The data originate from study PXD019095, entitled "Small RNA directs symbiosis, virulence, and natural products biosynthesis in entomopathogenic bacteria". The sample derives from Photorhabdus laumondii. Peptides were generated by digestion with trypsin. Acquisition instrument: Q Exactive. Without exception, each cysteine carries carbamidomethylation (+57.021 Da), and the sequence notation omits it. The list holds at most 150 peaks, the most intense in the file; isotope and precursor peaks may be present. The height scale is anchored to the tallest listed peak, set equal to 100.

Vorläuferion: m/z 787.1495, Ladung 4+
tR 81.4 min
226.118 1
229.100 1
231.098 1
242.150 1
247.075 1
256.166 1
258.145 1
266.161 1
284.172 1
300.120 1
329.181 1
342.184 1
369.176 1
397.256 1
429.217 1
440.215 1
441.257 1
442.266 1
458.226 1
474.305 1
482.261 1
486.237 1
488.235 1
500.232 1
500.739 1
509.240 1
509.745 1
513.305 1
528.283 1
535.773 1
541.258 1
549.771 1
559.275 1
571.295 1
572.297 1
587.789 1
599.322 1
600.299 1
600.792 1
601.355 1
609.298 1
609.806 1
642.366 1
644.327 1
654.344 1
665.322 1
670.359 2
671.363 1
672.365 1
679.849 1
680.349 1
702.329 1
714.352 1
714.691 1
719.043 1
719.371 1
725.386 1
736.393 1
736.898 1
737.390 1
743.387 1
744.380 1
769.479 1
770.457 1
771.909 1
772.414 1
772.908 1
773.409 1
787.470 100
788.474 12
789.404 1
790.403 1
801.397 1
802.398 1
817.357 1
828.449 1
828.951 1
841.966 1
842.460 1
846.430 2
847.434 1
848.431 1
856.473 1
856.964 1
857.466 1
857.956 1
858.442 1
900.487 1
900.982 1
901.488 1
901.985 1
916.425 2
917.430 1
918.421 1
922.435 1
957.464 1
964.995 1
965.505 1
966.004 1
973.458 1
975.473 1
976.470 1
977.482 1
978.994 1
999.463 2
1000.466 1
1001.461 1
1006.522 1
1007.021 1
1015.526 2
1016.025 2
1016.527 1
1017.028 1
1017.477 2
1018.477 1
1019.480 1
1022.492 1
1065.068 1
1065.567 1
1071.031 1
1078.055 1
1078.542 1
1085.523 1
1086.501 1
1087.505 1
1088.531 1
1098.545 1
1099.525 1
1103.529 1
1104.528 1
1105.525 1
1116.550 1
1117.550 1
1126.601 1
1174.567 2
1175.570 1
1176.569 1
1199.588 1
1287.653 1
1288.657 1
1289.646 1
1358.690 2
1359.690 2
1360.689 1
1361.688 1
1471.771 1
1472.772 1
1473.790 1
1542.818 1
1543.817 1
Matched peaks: y2+ at 284.172; y3+ at 397.256; y5+ at 601.355; y7+ at 789.404; y8+ at 846.430; y9+ at 975.473; y9++ at 488.235; y10+ at 1103.529; y11+ at 1174.567; y11++ at 587.789; y12+ at 1287.653; y12++ at 644.327; y13+ at 1358.690; y13++ at 679.849; y14+ at 1471.771; y14++ at 736.393; y15+ at 1542.818; y15++ at 771.909; y16++ at 828.449; y17++ at 856.964; y18++ at 900.487; y19++ at 964.995; y20++ at 1015.526; y21++ at 1065.068; b4+ at 441.257; b5+ at 528.283; b6+ at 599.322; b7+ at 670.359; b8+ at 801.397; b9+ at 916.425; b10+ at 1017.477; b11+ at 1116.550; y2-H2O+ at 266.161; y9-H2O+ at 957.464; y10-H2O+ at 1085.523; y10-NH3+ at 1086.501; y20-H2O++ at 1006.522; b10-H2O+ at 999.463; b11-H2O+ at 1098.545; b12-H2O+ at 1199.588; a7+ at 642.366; a8+ at 773.409; int(PM) at 229.100; int(TE) at 231.098; int(GLA) at 242.150; int(MD) at 247.075; int(AIA) at 256.166; int(SGL) at 258.145; int(SGLA) at 329.181; int(PML) at 342.184; int(PMLS) at 429.217; int(PMLSAA) at 571.295; int(PMLSAA) iso1 at 572.297; b7+ iso1 at 671.363; b7+ iso2 at 672.365; y13++ iso1 at 680.349; y14++ iso1 at 736.898; y14++ iso2 at 737.390; y15++ iso1 at 772.414; y15++ iso2 at 772.908; y7+ iso1 at 790.403; b8+ iso1 at 802.398; y16++ iso1 at 828.951; y8+ iso1 at 847.434; y8+ iso2 at 848.431; y17++ iso1 at 857.466; y17++ iso2 at 857.956; y18++ iso1 at 900.982; y18++ iso2 at 901.488; y18++ iso3 at 901.985; b9+ iso1 at 917.430; b9+ iso2 at 918.421; y19++ iso1 at 965.505; y19++ iso2 at 966.004; y9+ iso1 at 976.470; y9+ iso2 at 977.482; b10-H2O+ iso1 at 1000.466; b10-H2O+ iso2 at 1001.461; y20-H2O++ iso1 at 1007.021; y20++ iso1 at 1016.025; y20++ iso2 at 1016.527; y20++ iso3 at 1017.028; b10+ iso1 at 1018.477; b10+ iso2 at 1019.480; y21++ iso1 at 1065.567; y10-NH3+ iso1 at 1087.505; y10+ iso1 at 1104.528; y10+ iso2 at 1105.525; b11+ iso1 at 1117.550; y11+ iso1 at 1175.570; y11+ iso2 at 1176.569; y12+ iso1 at 1288.657; y12+ iso2 at 1289.646; y13+ iso1 at 1359.690; y13+ iso2 at 1360.689; y13+ iso3 at 1361.688; y14+ iso1 at 1472.772; y14+ iso2 at 1473.790; y15+ iso1 at 1543.817
Rank 1: VPMLSAAMDTVTESGLAIALAQEGGMGFIHK [confident]
PTMs: none
Elemental formula: C137H225N35O43S3
Precursor error: +1.0 ppm
Matched intensity: 34%
Bond coverage: 24 of 30
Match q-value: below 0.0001
Species: Photorhabdus laumondii